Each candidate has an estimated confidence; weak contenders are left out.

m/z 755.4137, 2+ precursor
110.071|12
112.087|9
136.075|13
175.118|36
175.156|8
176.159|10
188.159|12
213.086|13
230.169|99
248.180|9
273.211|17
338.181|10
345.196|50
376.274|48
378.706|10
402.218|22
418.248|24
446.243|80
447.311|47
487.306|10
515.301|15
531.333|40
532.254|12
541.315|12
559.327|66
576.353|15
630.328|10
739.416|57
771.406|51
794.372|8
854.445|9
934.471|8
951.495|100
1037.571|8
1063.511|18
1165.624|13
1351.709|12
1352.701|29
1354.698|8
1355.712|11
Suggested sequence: [TMT6plex]-DTLPDYEAK[TMT6plex]
Est. probability: 0.99
Modifications: a TMT 6/10/11-plex tag on the N-terminus and a TMT 6/10/11-plex tag on K9
Elemental formula: C62[13C]8H110N12[15N]2O22
Mass error: +0.0 ppm
Intensity explained: 73%
Backbone bonds with an ion: 8 of 8
From protein: Acireductone dioxygenase (CHLRE_12g542850v5, A8IY04)
Taxon: Chlamydomonas reinhardtii
Observed mass: 1508.813 Da
Identified fragments:
951.495,y6
230.169,tag ion
446.243,b2
559.327,b3
739.416,y4
771.406,b5
345.196,b1
376.274,y1
447.311,y2
531.333,a3
418.248,a2
1063.511,b7
576.353,y3
136.075,imm. Y
213.086,int. PD
1165.624,y8
541.315,b3-H2O
854.445,y5
934.471,b6

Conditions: The material is from Chlamydomonas reinhardtii. Sample details: method: TMT 6-plex, Q Exactive Plus. Digestion protease: trypsin. Frag. method: HCD.